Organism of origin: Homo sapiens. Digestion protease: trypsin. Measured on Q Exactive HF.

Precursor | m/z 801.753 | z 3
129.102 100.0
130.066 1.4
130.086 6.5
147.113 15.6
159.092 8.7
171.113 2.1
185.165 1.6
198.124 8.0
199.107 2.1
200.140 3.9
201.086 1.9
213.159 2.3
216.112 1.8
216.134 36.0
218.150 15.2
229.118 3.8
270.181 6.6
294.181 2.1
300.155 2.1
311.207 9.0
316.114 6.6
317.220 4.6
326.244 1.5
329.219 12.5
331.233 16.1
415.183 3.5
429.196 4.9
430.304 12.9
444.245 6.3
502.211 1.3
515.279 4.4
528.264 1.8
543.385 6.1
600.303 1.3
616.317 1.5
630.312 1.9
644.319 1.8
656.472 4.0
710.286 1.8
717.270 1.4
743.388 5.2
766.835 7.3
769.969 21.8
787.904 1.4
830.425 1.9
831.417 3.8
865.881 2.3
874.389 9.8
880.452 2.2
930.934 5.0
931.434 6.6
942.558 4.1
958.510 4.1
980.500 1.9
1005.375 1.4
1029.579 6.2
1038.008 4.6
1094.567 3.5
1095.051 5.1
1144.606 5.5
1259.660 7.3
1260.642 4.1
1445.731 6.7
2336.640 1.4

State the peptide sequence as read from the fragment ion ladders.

The precursor has m/z 801.753 and charge 3+, which gives a neutral mass of 2402.237 Da.

y ladder, starting at 19.018 for water plus a proton, read from the C-terminus:
y1 147.113: +128.095 = K
y2 218.150: +71.037 = A
y3 331.233: +113.083 = L/I
y4 430.304: +99.071 = V
y5 543.385: +113.081 = L/I
y6 656.472: +113.087 = L/I
y? 942.558: +286.086 = a gap (residues unknown)
y? 1029.579: +87.021 = S
y? 1445.731: +416.152 = a gap (residues unknown)
Remaining mass between the last y ion and MH+: 957.51 = a gap (residues unknown)

For the b series, read from the N-terminus and start from a proton (1.007):
b2 216.134: +215.127 = maybe K + S; order not shown
b3 329.219: +113.085 = L/I
b4 444.245: +115.026 = D
b5 515.279: +71.034 = A
b6 644.319: +129.040 = E
b7 743.388: +99.069 = V
b8 830.425: +87.037 = S
b9 958.510: +128.085 = K
b10 1144.606: +186.096 = W

The complement of y 1029.579 lies 230.07 from b 1144.606: perhaps D + D

These singly charged ions give only part of the sequence: [gap 215.127]LDAEVSKW[gap 230.07]S[gap 286.086]LLVLAK. Mass does not tell L from I, so L stands for either.

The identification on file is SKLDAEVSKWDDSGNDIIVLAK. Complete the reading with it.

SK weighs 215.127, for the gap of 215.127.
DD weighs 230.054, for the gap of 230.07.
GND weighs 286.091, for the gap of 286.086.
The whole peptide comes to 2402.233 Da, against 2402.237 measured.

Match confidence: 99%
Ion assignments:
129.102  y1-H2O
130.086  y1-NH3
147.113  y1
159.092  immonium W
185.165  internal-IV-CO
198.124  b2-H2O
199.107  b2-NH3
200.140  y2-H2O
201.086  internal-AE
213.159  internal-IV
216.134  b2
218.150  y2
229.118  internal-LD
300.155  internal-LDA
311.207  b3-H2O
316.114  internal-DAE
326.244  internal-IIV
329.219  b3
331.233  y3
415.183  internal-DAEV
429.196  internal-LDAE
430.304  y4
444.245  b4
515.279  b5
543.385  y5
630.312  b11^2
644.319  b6
656.472  y6
743.388  b7
830.425  b8
865.881  b16-NH3^2
874.389  b16^2
880.452  y16^2
930.934  b17^2
931.434  b17^2 M+1
942.558  y9
958.510  b9
980.500  y18^2
1029.579  y10
1038.008  y19^2
1094.567  y20^2
1144.606  b10
1259.660  y12
1445.731  y13